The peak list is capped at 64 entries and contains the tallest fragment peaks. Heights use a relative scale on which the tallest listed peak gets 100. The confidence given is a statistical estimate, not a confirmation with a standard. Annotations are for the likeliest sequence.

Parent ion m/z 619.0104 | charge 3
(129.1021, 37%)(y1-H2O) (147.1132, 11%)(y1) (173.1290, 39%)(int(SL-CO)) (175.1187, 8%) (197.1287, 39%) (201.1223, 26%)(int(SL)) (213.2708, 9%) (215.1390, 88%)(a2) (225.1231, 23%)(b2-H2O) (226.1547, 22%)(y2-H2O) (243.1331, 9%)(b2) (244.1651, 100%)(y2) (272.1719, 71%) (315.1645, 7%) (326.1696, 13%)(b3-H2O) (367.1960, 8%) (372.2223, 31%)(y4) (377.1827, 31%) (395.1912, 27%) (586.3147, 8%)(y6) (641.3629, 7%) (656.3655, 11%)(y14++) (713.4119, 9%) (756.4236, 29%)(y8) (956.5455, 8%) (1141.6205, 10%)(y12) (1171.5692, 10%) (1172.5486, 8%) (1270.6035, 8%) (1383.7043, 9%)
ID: ELTSLGLGEAKAVVDGAPK (90%)
Modifications: none
Calculated mass: 1854.0098 Da
Precursor error: -0.3 ppm
Bond coverage: 8 of 18
Measured neutral mass: 1854.009 Da
Stretches of unproven order: E1-L2, T3-L5, G6-L7, G8-K11, A12-V13, V14-D15, G16-A17

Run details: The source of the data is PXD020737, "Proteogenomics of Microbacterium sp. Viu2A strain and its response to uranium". The biological source of the sample is Microbacterium sp. The proteins underwent trypsin digestion. The peptides were measured on Q Exactive HF.